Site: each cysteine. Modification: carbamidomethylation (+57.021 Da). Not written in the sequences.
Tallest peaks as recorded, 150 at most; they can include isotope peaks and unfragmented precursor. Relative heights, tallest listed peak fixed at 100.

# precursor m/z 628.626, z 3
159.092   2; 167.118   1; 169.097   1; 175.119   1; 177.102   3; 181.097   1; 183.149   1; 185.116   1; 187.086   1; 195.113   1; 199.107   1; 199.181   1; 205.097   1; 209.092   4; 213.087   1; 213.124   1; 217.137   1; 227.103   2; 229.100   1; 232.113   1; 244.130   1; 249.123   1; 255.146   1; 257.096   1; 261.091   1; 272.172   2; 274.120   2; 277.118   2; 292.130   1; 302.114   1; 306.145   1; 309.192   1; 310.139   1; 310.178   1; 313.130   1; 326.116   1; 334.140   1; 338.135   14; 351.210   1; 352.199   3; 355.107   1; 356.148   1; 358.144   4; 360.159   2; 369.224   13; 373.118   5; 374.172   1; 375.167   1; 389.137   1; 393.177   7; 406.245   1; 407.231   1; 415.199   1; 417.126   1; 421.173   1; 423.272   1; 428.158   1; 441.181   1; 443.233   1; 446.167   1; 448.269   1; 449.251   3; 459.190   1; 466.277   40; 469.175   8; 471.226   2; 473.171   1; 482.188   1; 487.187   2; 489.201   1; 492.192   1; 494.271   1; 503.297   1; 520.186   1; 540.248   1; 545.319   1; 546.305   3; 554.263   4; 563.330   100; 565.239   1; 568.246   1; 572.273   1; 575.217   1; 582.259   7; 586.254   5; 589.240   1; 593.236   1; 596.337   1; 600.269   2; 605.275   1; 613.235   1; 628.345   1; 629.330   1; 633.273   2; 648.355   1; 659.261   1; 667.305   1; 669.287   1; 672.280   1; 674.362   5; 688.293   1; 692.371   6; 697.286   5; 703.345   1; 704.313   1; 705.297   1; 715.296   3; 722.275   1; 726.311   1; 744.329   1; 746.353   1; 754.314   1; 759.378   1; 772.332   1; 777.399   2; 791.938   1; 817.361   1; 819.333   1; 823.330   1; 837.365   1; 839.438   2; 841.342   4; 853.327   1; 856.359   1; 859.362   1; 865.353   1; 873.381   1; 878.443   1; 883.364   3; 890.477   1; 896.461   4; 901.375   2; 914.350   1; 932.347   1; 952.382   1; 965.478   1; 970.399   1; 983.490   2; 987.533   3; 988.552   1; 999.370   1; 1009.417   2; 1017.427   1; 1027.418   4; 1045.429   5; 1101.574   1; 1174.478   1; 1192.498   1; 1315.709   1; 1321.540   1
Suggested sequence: EPEMIDWSGFEPPPPR
Confidence in the match: 0.99
Chemical formula: C86H122N20O26S; Theoretical neutral mass: 1882.8560 Da; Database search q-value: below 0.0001; From protein: Uncharacterized protein (g.33582, A0A1B6FRK8); Protein positions: 30-45; Precursor neutral mass: 1882.856 Da; Residues whose order the peaks leave open: E1-P2
Peak labels:
175.12 → y1 +R
272.17 → y2 +P
369.22 → y3 +P
185.12 → y3++
466.28 → y4 +P
563.33 → y5 +P
692.37 → y6 +E
839.44 → y7 +F
896.46 → y8 +G
983.49 → y9 +S
227.10 → b2 +EP
356.15 → b3 +E
487.19 → b4 +M
600.27 → b5 +I
715.30 → b6 +D
901.38 → b7 +W
1045.43 → b9 +SG
1192.50 → b10 +F
1321.54 → b11 +E
255.15 → y2-NH3
352.20 → y3-NH3
448.27 → y4-H2O
449.25 → y4-NH3
546.31 → y5-NH3
674.36 → y6-H2O
878.44 → y8-H2O
965.48 → y9-H2O
209.09 → b2-H2O
338.14 → b3-H2O
469.18 → b4-H2O
582.26 → b5-H2O
697.29 → b6-H2O
883.36 → b7-H2O
970.40 → b8-H2O
1027.42 → b9-H2O
1174.48 → b10-H2O
199.11 → a2
459.19 → a4
572.27 → a5
873.38 → a7
1017.43 → a9
167.12 → int PP-CO
177.10 → int GF-CO
195.11 → int PP
205.10 → int GF
249.12 → int FE-CO
261.09 → int EM
274.12 → int WS
277.12 → int FE
292.13 → int SGF
302.11 → int DW
334.14 → int GFE
358.14 → int PEM
360.16 → int MID
374.17 → int EMI
415.20 → int IDW
421.17 → int SGFE
446.17 → int DWSG
471.23 → int PEMI
489.20 → int EMID
586.25 → int PEMID
772.33 → int PEMIDW
159.09 → immonium W
Probable second peptide in the scan: LIPCDFIAPAVTLNPIEGGIHHK, 4+, precursor 628.84. Ions: y6 648.36, b6 746.35, y7 777.40, y9 987.53, y10 1101.57, y12 1315.71

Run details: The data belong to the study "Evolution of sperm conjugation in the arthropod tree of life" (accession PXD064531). The protease used was trypsin. Mass spectrometer: Orbitrap Fusion Lumos.